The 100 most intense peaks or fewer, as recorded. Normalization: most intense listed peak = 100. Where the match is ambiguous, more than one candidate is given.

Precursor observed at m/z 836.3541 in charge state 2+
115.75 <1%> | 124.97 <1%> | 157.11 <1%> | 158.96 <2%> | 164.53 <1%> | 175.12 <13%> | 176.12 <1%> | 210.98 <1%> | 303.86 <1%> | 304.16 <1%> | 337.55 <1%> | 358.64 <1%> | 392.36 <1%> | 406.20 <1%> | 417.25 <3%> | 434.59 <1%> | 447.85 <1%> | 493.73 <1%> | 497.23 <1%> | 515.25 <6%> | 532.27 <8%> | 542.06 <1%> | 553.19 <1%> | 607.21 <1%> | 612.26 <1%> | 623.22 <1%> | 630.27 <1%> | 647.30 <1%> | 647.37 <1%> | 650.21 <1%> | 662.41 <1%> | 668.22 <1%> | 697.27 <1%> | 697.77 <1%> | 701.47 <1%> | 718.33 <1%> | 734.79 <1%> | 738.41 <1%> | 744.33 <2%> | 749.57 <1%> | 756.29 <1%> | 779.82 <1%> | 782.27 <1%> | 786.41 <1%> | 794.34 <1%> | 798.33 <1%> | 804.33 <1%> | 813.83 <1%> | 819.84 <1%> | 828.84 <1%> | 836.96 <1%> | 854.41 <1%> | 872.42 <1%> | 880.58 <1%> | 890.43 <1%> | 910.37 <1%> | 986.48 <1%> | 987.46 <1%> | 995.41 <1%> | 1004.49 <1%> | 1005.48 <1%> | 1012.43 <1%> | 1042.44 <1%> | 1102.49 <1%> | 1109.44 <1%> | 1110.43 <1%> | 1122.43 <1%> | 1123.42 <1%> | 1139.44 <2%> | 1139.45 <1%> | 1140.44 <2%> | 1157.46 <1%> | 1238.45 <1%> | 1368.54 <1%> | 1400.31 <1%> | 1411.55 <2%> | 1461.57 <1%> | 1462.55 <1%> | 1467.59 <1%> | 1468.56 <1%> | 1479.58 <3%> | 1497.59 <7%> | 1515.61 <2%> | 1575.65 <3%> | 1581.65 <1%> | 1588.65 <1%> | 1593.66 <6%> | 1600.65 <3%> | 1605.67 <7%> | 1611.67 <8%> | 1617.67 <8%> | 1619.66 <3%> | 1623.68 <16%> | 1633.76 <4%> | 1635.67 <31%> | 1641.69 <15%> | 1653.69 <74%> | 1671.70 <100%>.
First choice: KGGSGGGGGESRDDIER + a calcium ion in place of two protons (+37.947 Da) (site open), probability 0.40 or anything else, probability 0.60
Measured neutral mass: 1670.694 Da
Peaks accounted for: precursor at 1671.70; y(1) at 175.12; y(4) at 532.27; b(16) at 1497.59; y(4)-NH3 at 515.25; y(3) at 417.25; b(16)-H2O at 1479.58; y(14)-H2O at 1411.55; b(13) at 1140.44; y(15)-H2O 2+ at 734.79; b(13)-H2O at 1122.43; y(5) at 647.30; y(5)-NH3 at 630.27; b(14)-NH3 at 1238.45; y(7)-H2O at 872.42; y(1)-H2O at 157.11; b(13)-NH3 at 1123.42; y(2) at 304.16; y(7) at 890.43; y(1) isotope at 176.12; b(15) at 1368.54

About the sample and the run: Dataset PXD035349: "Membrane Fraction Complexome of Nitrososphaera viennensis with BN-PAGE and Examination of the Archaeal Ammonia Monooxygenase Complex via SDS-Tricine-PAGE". The sample was taken from Nitrososphaera viennensis EN76. Recorded for this sample: strain: EN76; material: membrane fraction; medium: freshwater medium with ammonium chloride and pyruvate; setting: continuous bioreactor culture; extract: n-dodecyl-beta-D-maltoside solubilised membrane proteins, gel bands. Digestion enzyme: trypsin. The experiment used Q Exactive HF as its mass spectrometer. Charge deconvolution was applied to those fragments whose charge was readable.